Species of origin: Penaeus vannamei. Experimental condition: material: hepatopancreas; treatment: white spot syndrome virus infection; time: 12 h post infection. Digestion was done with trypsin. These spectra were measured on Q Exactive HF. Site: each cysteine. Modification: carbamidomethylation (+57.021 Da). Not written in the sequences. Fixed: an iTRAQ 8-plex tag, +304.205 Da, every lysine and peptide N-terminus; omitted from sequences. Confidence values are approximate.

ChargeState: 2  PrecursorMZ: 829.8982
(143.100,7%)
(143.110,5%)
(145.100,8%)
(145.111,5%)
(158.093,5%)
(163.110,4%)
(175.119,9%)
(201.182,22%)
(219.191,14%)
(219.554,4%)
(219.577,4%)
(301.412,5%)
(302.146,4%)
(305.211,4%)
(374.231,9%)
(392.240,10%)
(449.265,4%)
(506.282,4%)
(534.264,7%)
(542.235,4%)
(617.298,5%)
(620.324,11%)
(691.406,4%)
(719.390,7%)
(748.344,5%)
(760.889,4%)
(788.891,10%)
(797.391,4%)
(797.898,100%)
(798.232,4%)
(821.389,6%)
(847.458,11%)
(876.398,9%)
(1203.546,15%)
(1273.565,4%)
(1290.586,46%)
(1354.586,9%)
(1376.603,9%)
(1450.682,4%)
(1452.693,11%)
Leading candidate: SGGNVQM(ox)MSQSGR - tentative, 55%; else SGGNVQMM(ox)SQSGR - tentative, 40%
From protein: Serine proteinase inhibitor 6 (C7M84_023697, A0A3R7MQC8); Taxon: Penaeus vannamei; Measured neutral mass: 1657.782 Da
Matched peaks under the best match:
y1: 175.119
y5: 534.264
b1: 392.240
b2: 449.265
b3: 506.282
b4: 620.324
b5: 719.390
b6: 847.458
y1-NH3: 158.093
y3-NH3: 302.146
y8-CH4SO: 876.398
y12-CH4SO: 1203.546
precursor-CH4SO++: 797.898
precursor-NH3++: 821.389
cleaved tag: 305.211